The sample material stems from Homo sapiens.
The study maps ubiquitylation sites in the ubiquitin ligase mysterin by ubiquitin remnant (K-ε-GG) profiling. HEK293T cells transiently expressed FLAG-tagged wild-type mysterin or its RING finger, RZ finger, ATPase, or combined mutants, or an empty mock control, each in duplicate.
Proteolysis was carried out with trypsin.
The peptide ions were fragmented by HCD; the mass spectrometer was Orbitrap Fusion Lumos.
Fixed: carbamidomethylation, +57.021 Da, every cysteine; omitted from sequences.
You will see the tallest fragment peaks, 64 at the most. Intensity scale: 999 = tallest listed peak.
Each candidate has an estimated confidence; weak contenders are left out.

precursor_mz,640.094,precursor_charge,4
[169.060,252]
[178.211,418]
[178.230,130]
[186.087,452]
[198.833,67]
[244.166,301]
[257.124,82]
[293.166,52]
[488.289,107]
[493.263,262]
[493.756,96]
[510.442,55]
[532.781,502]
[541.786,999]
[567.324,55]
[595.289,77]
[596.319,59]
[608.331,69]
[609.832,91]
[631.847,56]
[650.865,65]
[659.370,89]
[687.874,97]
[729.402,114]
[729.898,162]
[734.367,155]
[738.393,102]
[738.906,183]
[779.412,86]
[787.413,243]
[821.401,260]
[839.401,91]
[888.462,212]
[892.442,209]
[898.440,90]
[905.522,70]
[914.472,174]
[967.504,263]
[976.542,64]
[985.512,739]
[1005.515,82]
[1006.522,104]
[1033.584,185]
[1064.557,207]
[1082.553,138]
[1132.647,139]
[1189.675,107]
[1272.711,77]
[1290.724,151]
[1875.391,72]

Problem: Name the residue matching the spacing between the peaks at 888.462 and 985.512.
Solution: The separation is 97.050, consistent with proline (P) at residue mass 97.053.

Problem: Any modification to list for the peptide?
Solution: Reportable modification: yes; a diglycine remnant of ubiquitin on K6.

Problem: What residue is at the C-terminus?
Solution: K, lysine.

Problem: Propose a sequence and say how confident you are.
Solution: GQAGGK[+114.0429]LHIIEVGTPPTGNQPFPK (almost certain, 99%)

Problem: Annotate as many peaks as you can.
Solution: 169.060 = b2-NH3+, 186.087 = b2+, 244.166 = y2+, 257.124 = b3+, 488.289 = y4+, 493.263 = y9++, 532.781 = y10-H2O++, 541.786 = y10++, 595.289 = b6-H2O+, 609.832 = b11++, 650.865 = b12-NH3++, 659.370 = b12++, 687.874 = b13++, 729.402 = b14-H2O++, 729.898 = b14-NH3++, 738.393 = b14++, 787.413 = y7+, 888.462 = y8+, 914.472 = b18++, 967.504 = y9-H2O+, 976.542 = b9+, 985.512 = y9+, 1064.557 = y10-H2O+, 1082.553 = y10+

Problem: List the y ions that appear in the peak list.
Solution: y2, y4, y7, y8, y9 and y10.

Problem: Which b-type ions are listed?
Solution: b2, b3, b9, b11, b12, b13, b14 and b18.

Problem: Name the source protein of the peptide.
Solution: Clathrin heavy chain 1 (CLTC, Q00610), residues 222 to 245.